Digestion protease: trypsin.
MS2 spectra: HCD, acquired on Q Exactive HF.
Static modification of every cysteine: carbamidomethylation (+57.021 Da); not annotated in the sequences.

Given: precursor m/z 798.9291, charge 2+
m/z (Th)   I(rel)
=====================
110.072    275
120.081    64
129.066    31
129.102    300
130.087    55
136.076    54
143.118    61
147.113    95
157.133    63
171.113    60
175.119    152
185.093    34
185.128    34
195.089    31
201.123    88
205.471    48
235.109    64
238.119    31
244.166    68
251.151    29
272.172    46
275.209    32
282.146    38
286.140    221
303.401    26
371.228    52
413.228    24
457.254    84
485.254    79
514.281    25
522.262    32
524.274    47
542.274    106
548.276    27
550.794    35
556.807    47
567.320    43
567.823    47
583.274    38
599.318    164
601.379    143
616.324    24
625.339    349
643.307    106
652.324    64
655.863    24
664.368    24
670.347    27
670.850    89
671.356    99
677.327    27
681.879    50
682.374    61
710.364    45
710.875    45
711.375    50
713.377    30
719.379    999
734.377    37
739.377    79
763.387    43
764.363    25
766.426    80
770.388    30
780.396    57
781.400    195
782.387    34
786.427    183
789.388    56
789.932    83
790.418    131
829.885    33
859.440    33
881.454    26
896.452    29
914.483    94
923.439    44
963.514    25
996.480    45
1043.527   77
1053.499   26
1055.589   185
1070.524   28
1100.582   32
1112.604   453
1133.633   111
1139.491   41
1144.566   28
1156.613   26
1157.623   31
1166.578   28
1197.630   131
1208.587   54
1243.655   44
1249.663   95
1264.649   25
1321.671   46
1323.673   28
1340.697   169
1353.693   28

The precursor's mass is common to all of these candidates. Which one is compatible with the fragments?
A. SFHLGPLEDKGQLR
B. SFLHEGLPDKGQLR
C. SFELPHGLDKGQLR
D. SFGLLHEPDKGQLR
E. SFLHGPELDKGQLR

The answer is E. Matches among the b and y ions: 11 for A, 11 for B, 6 for C, 6 for D and 13 for E.

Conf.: secure
Interpreted peaks:
* 110.072 = imm H
* 120.081 = imm F
* 175.119 = y1
* 235.109 = b2
* 457.254 = a4
* 485.254 = b4
* 514.281 = a5
* 542.274 = b5
* 556.807 = y10^2
* 601.379 = y5
* 616.324 = y11-18^2
* 625.339 = y11^2
* 681.879 = y12^2
* 789.932 = precursor-18^2
* 790.418 = precursor-17^2
* 881.454 = b8
* 996.480 = b9
* 1055.589 = y9
* 1112.604 = y10
* 1249.663 = y11